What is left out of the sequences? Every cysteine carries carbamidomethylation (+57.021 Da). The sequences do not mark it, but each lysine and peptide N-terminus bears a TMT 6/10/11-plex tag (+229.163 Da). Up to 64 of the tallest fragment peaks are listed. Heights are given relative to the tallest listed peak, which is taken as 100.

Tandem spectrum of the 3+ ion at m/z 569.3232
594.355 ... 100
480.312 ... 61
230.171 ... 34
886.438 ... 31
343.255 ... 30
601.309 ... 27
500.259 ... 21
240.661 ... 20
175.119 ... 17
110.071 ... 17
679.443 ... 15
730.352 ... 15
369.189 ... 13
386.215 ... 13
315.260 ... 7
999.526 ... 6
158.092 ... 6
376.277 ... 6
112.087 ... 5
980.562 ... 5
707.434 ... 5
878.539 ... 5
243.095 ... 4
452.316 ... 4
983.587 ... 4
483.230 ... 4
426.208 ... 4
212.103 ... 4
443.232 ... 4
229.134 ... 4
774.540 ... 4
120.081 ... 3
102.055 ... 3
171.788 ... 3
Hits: {"LHNILGVETGGPGGR": 0.99}
Elemental formula: C71[13C]4H125N22[15N]O22
Monoisotopic mass: 1704.9474 Da
Explained intensity: 92%
Bonds covered: 11 of 14
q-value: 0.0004
Species: Homo sapiens
Annotated peaks: 102.055 -> immonium E, 110.071 -> immonium H, 112.087 -> immonium R-NH3, 158.092 -> y1-NH3, 175.119 -> y1, 212.103 -> int(GGP), 230.171 -> whole tag, 240.661 -> b2 2+, 315.260 -> a1, 343.255 -> b1, 369.189 -> y4-NH3, 386.215 -> y4, 426.208 -> y5-NH3, 443.232 -> y5, 452.316 -> a2, 480.312 -> b2, 483.230 -> y6-NH3, 500.259 -> y6, 594.355 -> b3, 601.309 -> y7, 679.443 -> a4, 707.434 -> b4, 730.352 -> y8, 886.438 -> y10, 999.526 -> y11

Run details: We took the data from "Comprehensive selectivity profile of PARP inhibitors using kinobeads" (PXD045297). In terms of species, the sample is from Homo sapiens. Sample conditions: material: lysate mix of HEK293, K-562, HepG2 cells and placenta; method: kinobeads pull-down, TMT labelled. The proteins had been digested by trypsin.